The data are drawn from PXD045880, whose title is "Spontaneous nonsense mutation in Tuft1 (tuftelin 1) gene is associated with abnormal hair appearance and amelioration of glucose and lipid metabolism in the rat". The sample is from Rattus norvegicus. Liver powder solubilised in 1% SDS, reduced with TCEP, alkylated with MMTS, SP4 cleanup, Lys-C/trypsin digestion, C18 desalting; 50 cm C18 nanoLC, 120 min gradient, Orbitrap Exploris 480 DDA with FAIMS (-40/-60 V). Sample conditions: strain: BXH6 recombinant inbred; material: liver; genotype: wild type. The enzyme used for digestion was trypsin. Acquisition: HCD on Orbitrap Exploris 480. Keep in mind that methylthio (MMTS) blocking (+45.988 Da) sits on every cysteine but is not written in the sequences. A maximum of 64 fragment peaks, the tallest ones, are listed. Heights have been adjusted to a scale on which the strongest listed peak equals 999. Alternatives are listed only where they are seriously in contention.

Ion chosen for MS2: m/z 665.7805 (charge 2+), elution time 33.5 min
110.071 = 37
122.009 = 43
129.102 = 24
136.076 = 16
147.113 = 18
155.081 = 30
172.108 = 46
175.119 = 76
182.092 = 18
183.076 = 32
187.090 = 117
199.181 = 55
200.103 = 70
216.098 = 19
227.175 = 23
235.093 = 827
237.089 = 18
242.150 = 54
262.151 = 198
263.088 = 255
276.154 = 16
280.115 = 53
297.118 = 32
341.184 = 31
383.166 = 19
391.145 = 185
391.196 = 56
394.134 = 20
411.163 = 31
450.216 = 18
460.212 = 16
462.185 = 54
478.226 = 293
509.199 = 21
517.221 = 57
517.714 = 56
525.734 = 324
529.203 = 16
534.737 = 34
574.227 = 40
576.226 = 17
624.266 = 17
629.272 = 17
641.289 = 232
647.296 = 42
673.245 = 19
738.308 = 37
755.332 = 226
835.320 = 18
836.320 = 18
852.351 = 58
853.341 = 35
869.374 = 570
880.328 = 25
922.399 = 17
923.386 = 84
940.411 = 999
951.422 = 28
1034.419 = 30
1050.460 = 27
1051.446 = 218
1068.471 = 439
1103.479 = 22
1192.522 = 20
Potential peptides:
#1 CLQANNYSESR (0.99)
Chemical formula: C52H83N17O20S2
Theoretical neutral mass: 1329.5442 Da
Mass error: +1.7 ppm
Bond coverage: 9 of 10
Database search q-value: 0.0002
Source protein: Cx9C motif-containing protein 4 (Cmc4, A6KNC3)
Observed mass: 1329.546 Da
Explained peaks: {"y1": 175.119, "y2": 262.151, "y3": 391.196, "y4": 478.226, "y5": 641.289, "y6": 755.332, "y7": 869.374, "y8": 940.411, "y9": 1068.471, "y9²⁺": 534.737, "b2": 263.088, "b3": 391.145, "b4": 462.185, "b5": 576.226, "b7": 853.341, "y4-H2O": 460.212, "y5-NH3": 624.266, "y6-NH3": 738.308, "y7-NH3": 852.351, "y8-H2O": 922.399, "y8-NH3": 923.386, "y9-H2O": 1050.460, "y9-NH3": 1051.446, "y9-H2O²⁺": 525.734, "b6-NH3": 673.245, "b7-H2O": 835.320, "a1": 122.009, "a2": 235.093, "internal QA-CO": 172.108, "internal QA": 200.103, "internal LQ": 242.150, "immonium Y": 136.076, "b7-H2O isotope": 836.320}